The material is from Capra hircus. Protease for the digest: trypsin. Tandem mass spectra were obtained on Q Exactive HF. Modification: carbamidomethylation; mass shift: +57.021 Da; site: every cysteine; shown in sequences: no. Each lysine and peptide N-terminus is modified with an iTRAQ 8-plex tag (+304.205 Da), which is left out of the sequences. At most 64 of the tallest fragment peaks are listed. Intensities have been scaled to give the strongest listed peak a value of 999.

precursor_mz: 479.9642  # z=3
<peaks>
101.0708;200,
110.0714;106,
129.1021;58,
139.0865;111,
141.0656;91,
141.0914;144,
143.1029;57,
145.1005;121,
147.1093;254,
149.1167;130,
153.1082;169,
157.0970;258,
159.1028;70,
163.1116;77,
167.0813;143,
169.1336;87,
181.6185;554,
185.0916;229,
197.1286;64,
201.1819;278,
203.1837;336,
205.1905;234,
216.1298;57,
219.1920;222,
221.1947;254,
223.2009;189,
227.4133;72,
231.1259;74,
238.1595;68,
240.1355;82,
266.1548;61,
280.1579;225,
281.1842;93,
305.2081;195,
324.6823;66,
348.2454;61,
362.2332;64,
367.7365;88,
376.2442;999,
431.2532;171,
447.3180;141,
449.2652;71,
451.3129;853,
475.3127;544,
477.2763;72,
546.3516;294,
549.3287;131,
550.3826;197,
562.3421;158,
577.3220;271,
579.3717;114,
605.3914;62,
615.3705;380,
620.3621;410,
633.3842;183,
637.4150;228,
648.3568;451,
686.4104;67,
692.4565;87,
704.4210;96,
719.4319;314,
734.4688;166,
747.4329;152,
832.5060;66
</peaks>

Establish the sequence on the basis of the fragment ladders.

Precursor at m/z 479.9642 and 3+, hence neutral mass 1436.871 Da.

We read the y series from the C-terminus, starting from water plus a proton (19.018):
y1 451.3129: +432.2951 = K(+304.21)
y2 550.3826: +99.0697 = V
y3 637.4150: +87.0324 = S
y4 734.4688: +97.0538 = P
Subtract the last y ion from the whole peptide (MH+): 703.41 = a stretch that the mass alone does not identify

The b ions, taken from the N-terminus, build up from a proton (1.007):
b1 376.2442: +375.2369 = A with the terminal +304.21
b2 475.3127: +99.0685 = V
b3 546.3516: +71.0389 = A
b4 633.3842: +87.0326 = S
b5 704.4210: +71.0368 = A

The peptide that matches is AVASAPSVK, with a calculated mass of 1436.881 Da.

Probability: 0.99
Fragment assignments: 305.2081 -> tag ion, 367.7365 -> y(4)²⁺, 376.2442 -> b(1), 447.3180 -> a(2), 451.3129 -> y(1), 475.3127 -> b(2), 546.3516 -> b(3), 550.3826 -> y(2), 605.3914 -> a(4), 615.3705 -> b(4)-H2O, 633.3842 -> b(4), 637.4150 -> y(3), 686.4104 -> b(5)-H2O, 704.4210 -> b(5), 734.4688 -> y(4)